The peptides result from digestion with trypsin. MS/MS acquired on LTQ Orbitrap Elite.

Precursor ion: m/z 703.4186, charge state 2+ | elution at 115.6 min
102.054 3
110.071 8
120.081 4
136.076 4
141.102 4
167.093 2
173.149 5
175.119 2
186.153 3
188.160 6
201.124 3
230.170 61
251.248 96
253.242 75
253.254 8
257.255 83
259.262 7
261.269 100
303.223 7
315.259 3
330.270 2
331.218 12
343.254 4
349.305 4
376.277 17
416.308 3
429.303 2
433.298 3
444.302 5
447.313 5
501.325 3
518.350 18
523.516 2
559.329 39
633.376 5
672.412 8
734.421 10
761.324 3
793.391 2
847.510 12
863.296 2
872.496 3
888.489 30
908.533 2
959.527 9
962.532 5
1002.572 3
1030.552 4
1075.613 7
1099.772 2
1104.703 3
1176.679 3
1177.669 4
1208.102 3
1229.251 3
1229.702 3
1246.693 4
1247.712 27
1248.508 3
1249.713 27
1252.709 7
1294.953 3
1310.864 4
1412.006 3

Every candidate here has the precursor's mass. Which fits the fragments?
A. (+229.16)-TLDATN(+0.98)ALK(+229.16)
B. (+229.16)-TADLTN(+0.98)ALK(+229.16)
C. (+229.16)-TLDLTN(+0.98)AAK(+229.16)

(+229.16)-TLDLTN(+0.98)AAK(+229.16), listed as C.

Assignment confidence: firm, 99%
What each peak is:
y(1) 376.277
y(2) 447.313
y(3) 518.350
y(4) 633.376
y(5) 734.421
y(6) 847.510
y(7) 962.532
y(8) 1075.613
b(1) 331.218
b(2) 444.302
b(3) 559.329
b(4) 672.412
b(6) 888.489
b(7) 959.527
y(2)-H2O 429.303
y(3)-NH3 501.325
a(1) 303.223
a(2) 416.308
intact tag 230.170